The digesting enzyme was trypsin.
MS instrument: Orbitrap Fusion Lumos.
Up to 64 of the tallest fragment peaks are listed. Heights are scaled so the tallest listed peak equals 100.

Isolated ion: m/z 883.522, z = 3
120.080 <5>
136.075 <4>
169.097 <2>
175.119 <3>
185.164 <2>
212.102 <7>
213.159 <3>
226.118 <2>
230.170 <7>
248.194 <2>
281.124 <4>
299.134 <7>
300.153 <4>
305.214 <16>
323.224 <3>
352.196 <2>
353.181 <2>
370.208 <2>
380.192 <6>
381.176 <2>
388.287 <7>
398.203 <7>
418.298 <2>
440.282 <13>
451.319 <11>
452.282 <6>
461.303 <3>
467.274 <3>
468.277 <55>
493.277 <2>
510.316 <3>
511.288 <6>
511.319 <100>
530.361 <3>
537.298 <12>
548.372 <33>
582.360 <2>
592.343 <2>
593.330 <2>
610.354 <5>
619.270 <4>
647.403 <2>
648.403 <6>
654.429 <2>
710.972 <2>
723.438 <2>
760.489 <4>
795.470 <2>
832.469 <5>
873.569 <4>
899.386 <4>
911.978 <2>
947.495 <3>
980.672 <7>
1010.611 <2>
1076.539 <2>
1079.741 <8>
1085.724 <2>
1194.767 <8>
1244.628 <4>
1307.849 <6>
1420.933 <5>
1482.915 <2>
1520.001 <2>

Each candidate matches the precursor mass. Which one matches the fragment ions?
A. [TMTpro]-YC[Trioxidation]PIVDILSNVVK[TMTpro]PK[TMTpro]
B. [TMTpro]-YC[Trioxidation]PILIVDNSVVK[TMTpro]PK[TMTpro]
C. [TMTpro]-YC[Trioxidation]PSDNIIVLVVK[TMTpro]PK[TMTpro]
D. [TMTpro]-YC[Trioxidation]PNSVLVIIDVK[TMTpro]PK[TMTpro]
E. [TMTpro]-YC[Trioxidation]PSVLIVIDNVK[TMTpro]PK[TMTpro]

Answer: D

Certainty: 0.90
What each peak is:
136.075 → Imm-Y
281.124 → PNS-18 internal
299.134 → PNS internal
305.214 → intact tag
398.203 → PNSV internal
440.282 → a1
451.319 → y1
468.277 → b1
511.288 → PNSVL internal
530.361 → y2-18
548.372 → y2
610.354 → PNSVLV internal
619.270 → b2
647.403 → DVK[TMTpro] internal
654.429 → y6^2
710.972 → y7^2
760.489 → IDVK[TMTpro] internal
899.386 → b5-18
980.672 → y3
1079.741 → y4
1194.767 → y5
1307.849 → y6
1420.933 → y7
1520.001 → y8